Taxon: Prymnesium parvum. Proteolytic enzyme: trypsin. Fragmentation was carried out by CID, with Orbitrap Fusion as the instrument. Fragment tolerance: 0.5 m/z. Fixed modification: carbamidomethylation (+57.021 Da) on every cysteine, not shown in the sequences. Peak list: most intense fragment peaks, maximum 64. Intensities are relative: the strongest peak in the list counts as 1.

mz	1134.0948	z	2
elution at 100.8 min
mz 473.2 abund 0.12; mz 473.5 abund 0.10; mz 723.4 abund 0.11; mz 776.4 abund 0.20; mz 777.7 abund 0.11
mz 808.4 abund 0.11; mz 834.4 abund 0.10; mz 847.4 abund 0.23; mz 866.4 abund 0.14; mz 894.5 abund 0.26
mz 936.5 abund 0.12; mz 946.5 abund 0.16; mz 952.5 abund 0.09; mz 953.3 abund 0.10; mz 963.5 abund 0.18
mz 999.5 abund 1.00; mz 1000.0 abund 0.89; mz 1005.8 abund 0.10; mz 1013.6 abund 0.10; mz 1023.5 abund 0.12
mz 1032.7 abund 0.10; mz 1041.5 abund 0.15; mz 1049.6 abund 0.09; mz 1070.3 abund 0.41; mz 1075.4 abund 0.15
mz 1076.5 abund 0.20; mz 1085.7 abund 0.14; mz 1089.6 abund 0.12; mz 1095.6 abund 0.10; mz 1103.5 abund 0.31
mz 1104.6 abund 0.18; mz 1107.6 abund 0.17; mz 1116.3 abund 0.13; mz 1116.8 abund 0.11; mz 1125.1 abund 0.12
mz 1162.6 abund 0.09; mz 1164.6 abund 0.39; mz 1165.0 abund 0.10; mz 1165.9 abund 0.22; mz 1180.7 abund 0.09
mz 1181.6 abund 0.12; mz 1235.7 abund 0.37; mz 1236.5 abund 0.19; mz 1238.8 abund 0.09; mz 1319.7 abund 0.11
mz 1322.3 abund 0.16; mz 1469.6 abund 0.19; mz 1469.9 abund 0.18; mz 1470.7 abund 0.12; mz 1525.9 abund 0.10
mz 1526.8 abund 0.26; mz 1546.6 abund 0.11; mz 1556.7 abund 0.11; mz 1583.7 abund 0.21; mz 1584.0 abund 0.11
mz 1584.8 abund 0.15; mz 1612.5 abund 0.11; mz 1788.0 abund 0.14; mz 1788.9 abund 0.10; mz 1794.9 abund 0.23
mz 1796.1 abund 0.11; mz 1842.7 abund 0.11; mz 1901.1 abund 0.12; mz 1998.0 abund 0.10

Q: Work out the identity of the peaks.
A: 999.5 y20^2+ | 1164.6 y11 | 1235.7 y12 | 1103.5 b12 | 894.5 y18^2+ | 1526.8 y15 | 1794.9 b19 | 847.4 y8 | 1583.7 y16 | 776.4 y7 | 1236.5 y12 13C | 1104.6 b12 13C | 1469.9 y14 | 1107.6 y10 | 1788.0 y18 | 1085.7 b12-H2O | 473.2 y4 | 1089.6 y10-H2O | 1125.1 prec-H2O^2+ | 1901.1 y19 | 1796.1 b19 13C | 723.4 b8-H2O | 1998.0 y20 | 1788.9 y18 13C | 1032.7 b11

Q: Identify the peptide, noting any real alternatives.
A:
- LGVPLGFGGPHAGFLATSDNLAR (secure, 99%)